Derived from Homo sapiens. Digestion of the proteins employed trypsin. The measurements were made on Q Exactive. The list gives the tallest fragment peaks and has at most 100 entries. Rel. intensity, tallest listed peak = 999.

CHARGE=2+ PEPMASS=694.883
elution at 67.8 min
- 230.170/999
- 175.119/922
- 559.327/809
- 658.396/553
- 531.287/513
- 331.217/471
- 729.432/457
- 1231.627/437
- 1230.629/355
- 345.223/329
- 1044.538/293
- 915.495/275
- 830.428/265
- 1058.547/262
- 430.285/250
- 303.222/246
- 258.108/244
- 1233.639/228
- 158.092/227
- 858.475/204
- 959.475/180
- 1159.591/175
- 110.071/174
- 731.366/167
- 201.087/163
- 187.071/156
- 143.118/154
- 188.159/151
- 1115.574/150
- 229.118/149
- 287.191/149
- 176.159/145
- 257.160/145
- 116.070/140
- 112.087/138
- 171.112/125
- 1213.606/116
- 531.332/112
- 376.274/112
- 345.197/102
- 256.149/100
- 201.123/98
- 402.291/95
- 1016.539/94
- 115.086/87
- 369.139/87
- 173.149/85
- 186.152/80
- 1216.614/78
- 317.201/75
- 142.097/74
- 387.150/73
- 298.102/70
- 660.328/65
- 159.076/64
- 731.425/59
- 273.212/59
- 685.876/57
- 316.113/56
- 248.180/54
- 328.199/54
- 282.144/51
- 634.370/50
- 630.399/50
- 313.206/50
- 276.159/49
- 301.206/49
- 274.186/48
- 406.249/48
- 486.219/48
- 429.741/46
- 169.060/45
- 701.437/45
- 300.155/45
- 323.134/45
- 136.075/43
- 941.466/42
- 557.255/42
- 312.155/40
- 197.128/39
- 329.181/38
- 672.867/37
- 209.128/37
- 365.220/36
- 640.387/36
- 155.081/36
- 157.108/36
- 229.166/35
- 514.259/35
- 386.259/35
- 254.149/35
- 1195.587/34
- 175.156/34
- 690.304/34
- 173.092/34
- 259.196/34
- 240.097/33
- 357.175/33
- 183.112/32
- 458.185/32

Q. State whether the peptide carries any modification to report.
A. Yes, the peptide is modified: a TMT 6/10/11-plex tag on the N-terminus.

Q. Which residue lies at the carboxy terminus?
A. Arginine, written R.

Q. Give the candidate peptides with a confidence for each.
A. [+229.1629]-TVEVAEGEAVR
Conf.: 0.99

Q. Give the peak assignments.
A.
- y1+, 175.12
- y2+, 274.19
- y3+, 345.22
- y5+, 531.29
- y6+, 660.33
- y7+, 731.37
- y8+, 830.43
- y9+, 959.48
- y10+, 1058.55
- b1+, 331.22
- b2+, 430.29
- b3+, 559.33
- b4+, 658.40
- b5+, 729.43
- b6+, 858.48
- b7+, 915.50
- b8+, 1044.54
- b9+, 1115.57
- y1-H2O+, 157.11
- y1-NH3+, 158.09
- y2-NH3+, 257.16
- y3-NH3+, 328.20
- y5-NH3+, 514.26
- y9-H2O+, 941.47
- b4-H2O+, 640.39
- a1+, 303.22
- a2+, 402.29
- a3+, 531.33
- a4+, 630.40
- a5+, 701.44
- a8+, 1016.54
- precursor-H2O++, 685.88
- VA-CO internal, 143.12
- EG-CO internal, 159.08
- EG-H2O internal, 169.06
- VA internal, 171.11
- AE-CO internal, 173.09
- EG internal, 187.07
- AE internal, 201.09
- VE-CO internal, 201.12
- VE internal, 229.12
- AEG-H2O internal, 240.10
- AEG internal, 258.11
- EVA-H2O internal, 282.14
- EGE-H2O internal, 298.10
- EVA internal, 300.16
- EGE internal, 316.11
- VAEG internal, 357.18
- AEGE internal, 387.15
- immonium R-NH3, 112.09
- intact tag, 230.17

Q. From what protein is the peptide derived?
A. Protein LYRIC (MTDH, Q86UE4), residues 132 to 142.

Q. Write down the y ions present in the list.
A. y1, y2, y3, y5, y6, y7, y8, y9 and y10.

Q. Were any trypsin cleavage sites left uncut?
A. No missed cleavages.